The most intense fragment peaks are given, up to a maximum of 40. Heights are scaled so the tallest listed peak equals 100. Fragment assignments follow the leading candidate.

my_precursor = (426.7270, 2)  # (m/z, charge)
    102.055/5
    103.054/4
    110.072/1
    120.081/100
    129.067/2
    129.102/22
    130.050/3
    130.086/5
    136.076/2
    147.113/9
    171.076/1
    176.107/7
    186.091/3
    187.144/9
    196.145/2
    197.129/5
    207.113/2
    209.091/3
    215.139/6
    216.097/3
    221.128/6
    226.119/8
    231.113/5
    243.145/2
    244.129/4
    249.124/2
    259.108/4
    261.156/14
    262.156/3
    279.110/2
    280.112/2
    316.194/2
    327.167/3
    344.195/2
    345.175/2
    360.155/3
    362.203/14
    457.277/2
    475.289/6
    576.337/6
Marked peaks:
* 120.081 = immonium F
* 129.102 = y1-H2O
* 261.156 = y2
* 362.203 = y3
* 187.144 = int(TL-CO)
* 147.113 = y1
* 215.139 = int(TL)
* 576.337 = y5
* 475.289 = y4
* 197.129 = int(TL-H2O)
* 130.086 = y1-NH3
* 102.055 = a1
* 244.129 = y2-NH3
* 259.108 = b2-H2O
* 130.050 = b1
* 360.155 = b3-H2O
* 216.097 = int(TN)
* 344.195 = y3-H2O
* 345.175 = y3-NH3
* 243.145 = y2-H2O
* 249.124 = a2
* 457.277 = y4-H2O
Top hit: (ac)-SFTLTNK
Match confidence: very strong
Also possible: none found
Modified residues: acetylation on the N-terminus
Formula: C38H61N9O13
Precursor error: +0.7 ppm
Bond coverage: 6 of 6
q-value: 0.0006
Precursor neutral mass: 851.439 Da
Residues whose order the peaks leave open: none

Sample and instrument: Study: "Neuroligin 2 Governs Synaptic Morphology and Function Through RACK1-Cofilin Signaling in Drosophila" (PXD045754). Organism: Drosophila melanogaster. For digestion, trypsin was used. MS instrument: Q Exactive | fragmentation: HCD.